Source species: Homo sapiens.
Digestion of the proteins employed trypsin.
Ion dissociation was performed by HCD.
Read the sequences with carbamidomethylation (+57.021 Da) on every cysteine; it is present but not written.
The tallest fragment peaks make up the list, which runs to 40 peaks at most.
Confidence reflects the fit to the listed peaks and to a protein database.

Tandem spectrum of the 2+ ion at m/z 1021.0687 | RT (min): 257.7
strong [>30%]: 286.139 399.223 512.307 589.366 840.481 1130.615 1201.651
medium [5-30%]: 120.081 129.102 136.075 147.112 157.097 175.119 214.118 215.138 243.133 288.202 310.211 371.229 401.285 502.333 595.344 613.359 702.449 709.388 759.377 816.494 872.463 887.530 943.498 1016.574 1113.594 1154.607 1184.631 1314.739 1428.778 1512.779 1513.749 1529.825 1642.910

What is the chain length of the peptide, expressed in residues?
Residues: 18.

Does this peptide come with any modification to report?
Yes. Modification(s): carbamylation on the N-terminus.

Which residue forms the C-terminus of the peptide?
Arginine (R)

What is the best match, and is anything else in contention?
* [Carbamyl]-LEILTNLANEANISTLLR	high, 99%

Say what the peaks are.
y1 +R (175.12) | y2 +L (288.20) | y3 +L (401.29) | y4 +T (502.33) | y5 +S (589.37) | y6 +I (702.45) | y7 +N (816.49) | y8 +A (887.53) | y9 +E (1016.57) | y10 +N (1130.62) | y11 +A (1201.65) | y12 +L (1314.74) | y13 +N (1428.78) | y14 +T (1529.83) | y15 +L (1642.91) | b1 +[Carbamyl]-L (157.10) | b2 +E (286.14) | b3 +I (399.22) | b4 +L (512.31) | b5 +T (613.36) | b7 +NL (840.48) | b10 +ANE (1154.61) | y10-NH3 (1113.59) | y11-NH3 (1184.63) | b5-H2O (595.34) | b6-H2O (709.39) | a1 (129.10) | a3 (371.23) | int. LT (215.14) | int. EI (243.13)

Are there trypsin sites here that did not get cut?
It has none.

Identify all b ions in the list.
b1, b2, b3, b4, b5, b7 and b10.

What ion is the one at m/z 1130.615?
m/z 1130.615 is y10: the last 10 residues (NEANISTLLR), charge 1+.